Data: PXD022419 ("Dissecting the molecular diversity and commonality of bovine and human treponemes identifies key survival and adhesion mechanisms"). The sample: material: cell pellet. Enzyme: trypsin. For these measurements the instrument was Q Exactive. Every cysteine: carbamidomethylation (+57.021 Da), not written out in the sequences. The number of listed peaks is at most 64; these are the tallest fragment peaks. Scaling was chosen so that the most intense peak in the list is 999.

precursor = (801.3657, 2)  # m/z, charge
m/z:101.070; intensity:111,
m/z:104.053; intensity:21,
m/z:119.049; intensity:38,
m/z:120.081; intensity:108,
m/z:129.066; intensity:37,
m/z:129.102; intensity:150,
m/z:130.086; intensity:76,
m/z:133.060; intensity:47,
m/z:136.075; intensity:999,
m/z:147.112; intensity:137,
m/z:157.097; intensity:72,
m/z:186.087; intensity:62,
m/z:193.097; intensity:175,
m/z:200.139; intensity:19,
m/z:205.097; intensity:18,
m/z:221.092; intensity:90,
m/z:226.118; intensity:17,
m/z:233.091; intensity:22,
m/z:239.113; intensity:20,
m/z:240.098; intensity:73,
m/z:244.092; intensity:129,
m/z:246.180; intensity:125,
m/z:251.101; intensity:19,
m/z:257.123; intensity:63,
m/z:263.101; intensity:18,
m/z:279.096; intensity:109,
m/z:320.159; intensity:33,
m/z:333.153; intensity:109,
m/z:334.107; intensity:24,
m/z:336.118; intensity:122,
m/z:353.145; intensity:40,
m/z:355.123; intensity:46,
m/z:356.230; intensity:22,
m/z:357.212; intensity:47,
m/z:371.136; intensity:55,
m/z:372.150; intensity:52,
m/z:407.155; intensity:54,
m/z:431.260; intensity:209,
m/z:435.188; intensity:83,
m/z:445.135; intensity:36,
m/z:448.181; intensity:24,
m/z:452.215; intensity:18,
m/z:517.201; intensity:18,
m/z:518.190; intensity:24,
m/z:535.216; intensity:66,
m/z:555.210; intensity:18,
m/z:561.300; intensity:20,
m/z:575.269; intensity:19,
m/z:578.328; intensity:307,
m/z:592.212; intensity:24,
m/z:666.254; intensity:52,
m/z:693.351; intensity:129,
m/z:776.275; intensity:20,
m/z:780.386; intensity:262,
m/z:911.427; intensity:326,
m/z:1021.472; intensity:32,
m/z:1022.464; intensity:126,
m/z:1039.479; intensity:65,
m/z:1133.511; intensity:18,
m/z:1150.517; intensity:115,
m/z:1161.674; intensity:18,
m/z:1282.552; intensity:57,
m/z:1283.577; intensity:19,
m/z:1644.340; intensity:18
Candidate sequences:
1. VGYDQQMSDFGQVK 99%
Formula: C69H104N18O24S; Intensity explained: 86%; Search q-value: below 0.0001; Neutral mass: 1600.717 Da; Order not shown by the fragments: V1-G2, G11-Q12
Peak labels:
- Y immonium, 136.075
- y8, 911.427
- y5, 578.328
- y7, 780.386
- y4, 431.260
- internal-GY-CO, 193.097
- a2, 129.102
- y1, 147.112
- y6, 693.351
- internal-DQ, 244.092
- y9-NH3, 1022.464
- y2, 246.180
- internal-GYD, 336.118
- y10-NH3, 1150.517
- Q immonium, 101.070
- internal-FGQ, 333.153
- internal-YD, 279.096
- F immonium, 120.081
- internal-GY, 221.092
- b4, 435.188
- y1-NH3, 130.086
- b2, 157.097
- internal-YDQQ, 535.216
- y9, 1039.479
- internal-QQ, 257.123
- internal-GQ, 186.087
- internal-YDQ, 407.155
- internal-DQQ, 372.150
- y3-NH3, 357.212
- b3, 320.159
- y9-H2O, 1021.472
- internal-MSD, 334.107
- internal-DFGQ, 448.181
- y3-H2O, 356.230
- M immonium, 104.053
- y5-NH3, 561.300
- y10-H2O^2, 575.269
- internal-YD-CO, 251.101
- internal-FG, 205.097
- internal-DF, 263.101